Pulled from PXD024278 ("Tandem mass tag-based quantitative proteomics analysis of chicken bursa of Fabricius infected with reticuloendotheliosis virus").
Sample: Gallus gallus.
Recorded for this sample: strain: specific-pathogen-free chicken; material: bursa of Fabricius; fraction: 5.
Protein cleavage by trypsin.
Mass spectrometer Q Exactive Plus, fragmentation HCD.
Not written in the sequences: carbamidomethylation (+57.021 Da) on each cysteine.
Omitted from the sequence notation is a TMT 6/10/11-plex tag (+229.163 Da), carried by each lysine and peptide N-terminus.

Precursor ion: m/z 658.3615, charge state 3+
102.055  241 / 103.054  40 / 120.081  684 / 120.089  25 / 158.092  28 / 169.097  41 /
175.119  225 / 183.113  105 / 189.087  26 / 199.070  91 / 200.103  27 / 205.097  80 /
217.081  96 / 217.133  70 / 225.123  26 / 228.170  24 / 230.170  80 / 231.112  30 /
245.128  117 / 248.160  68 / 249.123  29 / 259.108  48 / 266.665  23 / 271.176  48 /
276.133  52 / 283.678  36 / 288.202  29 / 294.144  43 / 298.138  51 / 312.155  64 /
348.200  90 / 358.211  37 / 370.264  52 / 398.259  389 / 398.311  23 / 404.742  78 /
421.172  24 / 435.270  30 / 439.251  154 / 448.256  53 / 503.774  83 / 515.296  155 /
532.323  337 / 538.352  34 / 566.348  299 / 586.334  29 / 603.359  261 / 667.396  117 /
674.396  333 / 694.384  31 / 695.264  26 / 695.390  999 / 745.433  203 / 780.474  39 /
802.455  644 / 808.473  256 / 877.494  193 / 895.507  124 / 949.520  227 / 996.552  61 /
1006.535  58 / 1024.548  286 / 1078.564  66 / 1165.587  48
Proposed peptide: PAPAELSEFGAAAPFLR - very strong
Formula: C89[13C]4H142N21[15N]O25
Theoretical neutral mass: 1972.0621 Da
Mass error: +0.3 ppm
Share of listed intensity explained: 87%
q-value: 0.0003
Assigned peaks:
b5 695.390
F immonium 120.081
y8 802.455
b2 398.259
y4 532.323
y6 674.396
b4 566.348
b8 1024.548
y5 603.359
b6 808.473
E immonium 102.055
y9 949.520
y1 175.119
y7 745.433
b7-H2O 877.494
y4-NH3 515.296
b7 895.507
a5 667.396
int(PF) 245.128
int(SE) 217.081
int(SE-H2O) 199.070
int(FG) 205.097
intact tag 230.170
int(PF-CO) 217.133
y10 1078.564
a8 996.552
b8-H2O 1006.535
int(FGA) 276.133
a2 370.264
int(PAE) 298.138
y2-NH3 271.176
y11 1165.587
int(AP) 169.097
a6 780.474
int(PFL) 358.211
a4 538.352
y3 435.270
y2 288.202
y5-NH3 586.334
y1-NH3 158.092
int(GAA) 200.103
int(SE-CO) 189.087
int(SEFG) 421.172
y4++ 266.665